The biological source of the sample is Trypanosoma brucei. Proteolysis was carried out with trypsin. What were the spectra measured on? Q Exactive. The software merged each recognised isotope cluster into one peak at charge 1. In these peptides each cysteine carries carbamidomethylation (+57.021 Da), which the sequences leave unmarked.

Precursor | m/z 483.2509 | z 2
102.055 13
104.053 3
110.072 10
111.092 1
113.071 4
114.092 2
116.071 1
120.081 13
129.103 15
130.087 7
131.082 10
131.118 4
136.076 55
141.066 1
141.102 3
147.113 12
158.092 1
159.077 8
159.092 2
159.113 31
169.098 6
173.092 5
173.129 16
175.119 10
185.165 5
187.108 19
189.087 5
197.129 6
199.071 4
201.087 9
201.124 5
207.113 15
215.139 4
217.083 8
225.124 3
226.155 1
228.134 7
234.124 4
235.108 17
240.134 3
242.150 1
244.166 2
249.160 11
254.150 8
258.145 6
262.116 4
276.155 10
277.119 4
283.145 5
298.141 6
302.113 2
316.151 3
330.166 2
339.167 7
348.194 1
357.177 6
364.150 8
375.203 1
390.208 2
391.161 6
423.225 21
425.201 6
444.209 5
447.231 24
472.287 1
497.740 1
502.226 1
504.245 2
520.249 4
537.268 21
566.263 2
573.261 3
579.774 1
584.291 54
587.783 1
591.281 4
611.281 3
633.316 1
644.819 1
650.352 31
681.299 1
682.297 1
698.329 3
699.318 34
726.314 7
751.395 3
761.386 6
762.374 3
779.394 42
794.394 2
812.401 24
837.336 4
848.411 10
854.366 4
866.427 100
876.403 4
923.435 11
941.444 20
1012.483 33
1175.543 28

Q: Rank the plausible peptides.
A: {"VSELNFEK": 0.99}

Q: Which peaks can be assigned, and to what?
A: 866.427 -> y7, 779.394 -> y6, 159.113 -> a2, 650.352 -> y5, 537.268 -> y4, 423.225 -> y3, 187.108 -> b2, 129.103 -> y1-H2O, 102.055 -> immonium E, 120.081 -> immonium F, 147.113 -> y1, 276.155 -> y2, 848.411 -> y7-H2O, 130.087 -> y1-NH3, 339.167 -> int(ELN-H2O), 357.177 -> int(ELN), 298.141 -> b3-H2O, 258.145 -> y2-H2O, 169.098 -> b2-H2O, 761.386 -> y6-H2O, 391.161 -> int(NFE), 425.201 -> y7-NH3²⁺, 444.209 -> int(SELN), 316.151 -> b3, 762.374 -> y6-NH3, 504.245 -> int(ELNF), 330.166 -> int(SEL), 375.203 -> int(LNF)

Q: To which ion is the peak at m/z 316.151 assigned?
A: You are looking at b3 at m/z 316.151, which corresponds to the first 3 residues (VSE), charge 1+.